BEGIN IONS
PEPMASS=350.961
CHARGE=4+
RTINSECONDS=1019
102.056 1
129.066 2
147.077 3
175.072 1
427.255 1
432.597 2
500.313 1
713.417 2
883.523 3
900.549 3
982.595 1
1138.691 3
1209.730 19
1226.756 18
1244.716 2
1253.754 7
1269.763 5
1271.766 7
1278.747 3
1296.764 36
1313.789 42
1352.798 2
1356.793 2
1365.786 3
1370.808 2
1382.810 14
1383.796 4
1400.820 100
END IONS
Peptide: SSARVGLARARTR
Match confidence: 90%
Close rivals: n/a
Calculated mass: 1399.8120 Da | Share of listed intensity explained: 81% | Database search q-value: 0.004 | Protein: Napsin-A (NAPSA, O96009) | Position in protein: 392-404 | Taxon: Homo sapiens | Neutral mass: 1399.815 Da
Fragment assignments:
147.077: a2
175.072: b2
500.313: y9 2+
713.417: y6-NH3
883.523: y8-NH3
900.549: y8
982.595: y9-NH3
1138.691: y10-NH3
1209.730: y11-NH3
1226.756: y11
1296.764: y12-NH3
1313.789: y12
1400.820: parent

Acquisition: The sample was prepared from Homo sapiens. Sample details: material: lung tumor tissue; clinical group: non-small cell lung carcinoma; extract: MHC class I immunoprecipitation (W6/32), eluted peptides. The peptides were not produced by a protease digestion step. The experiment used orbitrap as its mass spectrometer.